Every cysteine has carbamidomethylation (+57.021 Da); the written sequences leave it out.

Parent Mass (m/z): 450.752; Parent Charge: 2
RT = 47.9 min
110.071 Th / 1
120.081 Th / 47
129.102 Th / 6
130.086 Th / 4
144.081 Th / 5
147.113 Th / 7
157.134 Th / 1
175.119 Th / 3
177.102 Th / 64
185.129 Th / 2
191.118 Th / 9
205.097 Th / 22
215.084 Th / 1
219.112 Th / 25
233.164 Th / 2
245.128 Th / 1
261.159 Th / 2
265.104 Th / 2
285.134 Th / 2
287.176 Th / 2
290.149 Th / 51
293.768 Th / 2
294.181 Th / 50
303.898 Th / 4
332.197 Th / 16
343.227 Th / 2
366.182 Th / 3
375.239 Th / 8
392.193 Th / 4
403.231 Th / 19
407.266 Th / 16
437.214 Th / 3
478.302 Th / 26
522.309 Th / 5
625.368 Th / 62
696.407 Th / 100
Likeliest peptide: GFAFALFK
Est. probability: 99%
Monoisotopic mass: 899.4905 Da
Intensity explained: 92%
Cleavages seen: 6 of 7
Protein match: RRM domain-containing protein (PPAR00522_LOCUS14892, A0A7S0V4Z4)
Position in protein: 258-265
Neutral mass: 899.489 Da
Residues whose order the peaks leave open: G1-F2
Peak annotations: y1 at 147.113 | y2 at 294.181 | y3 at 407.266 | y4 at 478.302 | y5 at 625.368 | y6 at 696.407 | b2 at 205.097 | y1-H2O at 129.102 | y1-NH3 at 130.086 | a2 at 177.102 | internal AL-CO at 157.134 | internal AL at 185.129 | internal FA-CO at 191.118 | internal FA at 219.112 | internal LF-CO at 233.164 | internal LF at 261.159 | internal AFA at 290.149 | internal FAL at 332.197 | internal FAF at 366.182 | internal AFAL at 403.231 | imm(F) at 120.081

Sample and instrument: In terms of species, the sample is from Polytomella sp. SAG 198.80. Conditions of this sample: strain: SAG 198.80; material: cells; medium: HAP medium with acetate (1 gC/L); time: exponential growth phase. The protein sample was treated with trypsin for digestion. Analysis was carried out on Q Exactive HF.